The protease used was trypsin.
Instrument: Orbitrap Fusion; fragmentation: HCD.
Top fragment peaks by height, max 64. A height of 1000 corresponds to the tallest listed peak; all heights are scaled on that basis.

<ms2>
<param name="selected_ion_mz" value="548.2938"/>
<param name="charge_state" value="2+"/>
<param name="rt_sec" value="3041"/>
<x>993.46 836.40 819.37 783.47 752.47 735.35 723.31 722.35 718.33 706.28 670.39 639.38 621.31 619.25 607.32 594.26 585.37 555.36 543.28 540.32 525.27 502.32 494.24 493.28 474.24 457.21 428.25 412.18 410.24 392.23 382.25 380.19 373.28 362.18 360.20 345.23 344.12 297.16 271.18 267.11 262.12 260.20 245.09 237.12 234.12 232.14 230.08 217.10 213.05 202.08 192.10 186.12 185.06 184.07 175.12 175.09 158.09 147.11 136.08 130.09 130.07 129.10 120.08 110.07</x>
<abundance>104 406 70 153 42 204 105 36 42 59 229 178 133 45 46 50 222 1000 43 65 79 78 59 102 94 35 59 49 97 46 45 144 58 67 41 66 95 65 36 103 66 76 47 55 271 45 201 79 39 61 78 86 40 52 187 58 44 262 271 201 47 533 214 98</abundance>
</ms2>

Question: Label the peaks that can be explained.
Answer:
147.11,y1
260.20,y2
373.28,y3
502.32,y4
639.38,y5
752.47,y6
230.08,b2
344.12,b3
594.26,b5
723.31,b6
129.10,y1-H2O
130.09,y1-NH3
213.05,b2-NH3
706.28,b6-NH3
819.37,b7-NH3
202.08,a2
362.18,int IHE-H2O
380.19,int IHE
493.28,int IHEL
494.24,int NIHE
110.07,immonium H

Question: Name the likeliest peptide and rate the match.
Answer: NDNIHELIK
Chance of being right: 0.99
Another precursor seems to contribute: NFTNFNNAR [z=2] - y1 175.12, b2 262.12, y3 360.20, y4 474.24, y5 621.31, y6 735.35, y7 836.40